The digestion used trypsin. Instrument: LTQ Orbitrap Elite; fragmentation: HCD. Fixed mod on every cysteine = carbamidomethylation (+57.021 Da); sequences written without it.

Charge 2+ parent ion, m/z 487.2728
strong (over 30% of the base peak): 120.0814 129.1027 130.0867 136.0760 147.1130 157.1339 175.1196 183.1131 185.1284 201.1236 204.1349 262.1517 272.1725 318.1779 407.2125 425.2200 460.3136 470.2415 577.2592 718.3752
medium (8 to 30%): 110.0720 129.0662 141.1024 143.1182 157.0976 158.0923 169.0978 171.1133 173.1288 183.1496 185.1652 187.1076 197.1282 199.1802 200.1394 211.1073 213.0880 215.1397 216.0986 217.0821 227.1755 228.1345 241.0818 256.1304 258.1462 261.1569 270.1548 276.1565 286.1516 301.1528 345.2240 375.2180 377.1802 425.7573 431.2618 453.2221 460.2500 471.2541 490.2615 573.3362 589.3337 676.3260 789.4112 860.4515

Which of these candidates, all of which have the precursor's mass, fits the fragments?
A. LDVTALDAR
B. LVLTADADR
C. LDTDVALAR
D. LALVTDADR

Answer: D
Number of matched b and y ions: 2 for A, 2 for B, 2 for C and 6 for D.

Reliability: 0.99
Fragment ions:
y1: 175.12
y5: 577.26
y6: 676.33
y7: 789.41
y8: 860.45
b2: 185.13
y1-NH3: 158.09
a2: 157.13